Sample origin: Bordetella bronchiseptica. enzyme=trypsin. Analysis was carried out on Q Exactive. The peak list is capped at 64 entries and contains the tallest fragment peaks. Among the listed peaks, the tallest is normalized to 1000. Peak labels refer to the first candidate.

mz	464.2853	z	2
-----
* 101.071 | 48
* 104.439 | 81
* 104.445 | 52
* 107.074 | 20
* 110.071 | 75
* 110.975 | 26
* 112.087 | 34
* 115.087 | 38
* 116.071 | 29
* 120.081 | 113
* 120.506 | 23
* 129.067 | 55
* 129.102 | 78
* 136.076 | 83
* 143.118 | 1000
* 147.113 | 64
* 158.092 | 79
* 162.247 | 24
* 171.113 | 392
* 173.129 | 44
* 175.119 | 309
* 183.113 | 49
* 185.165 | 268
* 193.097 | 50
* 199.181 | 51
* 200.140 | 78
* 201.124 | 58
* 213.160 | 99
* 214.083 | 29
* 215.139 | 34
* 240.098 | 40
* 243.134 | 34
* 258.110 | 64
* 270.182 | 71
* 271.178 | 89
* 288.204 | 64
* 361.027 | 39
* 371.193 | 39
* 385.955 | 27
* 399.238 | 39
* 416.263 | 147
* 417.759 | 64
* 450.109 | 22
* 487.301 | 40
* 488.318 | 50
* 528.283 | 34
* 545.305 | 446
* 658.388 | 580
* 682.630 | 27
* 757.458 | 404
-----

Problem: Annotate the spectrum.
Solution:
imm Q 101.07
imm R-NH3 112.09
a2 143.12
y1-NH3 158.09
b2 171.11
y1 175.12
int(IV-CO) 185.17
int(IV) 213.16
int(IE-CO) 215.14
int(EQ-H2O) 240.10
int(IE) 243.13
int(EQ) 258.11
b3 270.18
y2-NH3 271.18
y2 288.20
int(IEQ) 371.19
y3-NH3 399.24
y3 416.26
y4-NH3 528.28
y4 545.31
y5 658.39
y6 757.46

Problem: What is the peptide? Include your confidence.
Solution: GIVIEQIR 0.99

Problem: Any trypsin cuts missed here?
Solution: No missed cleavages.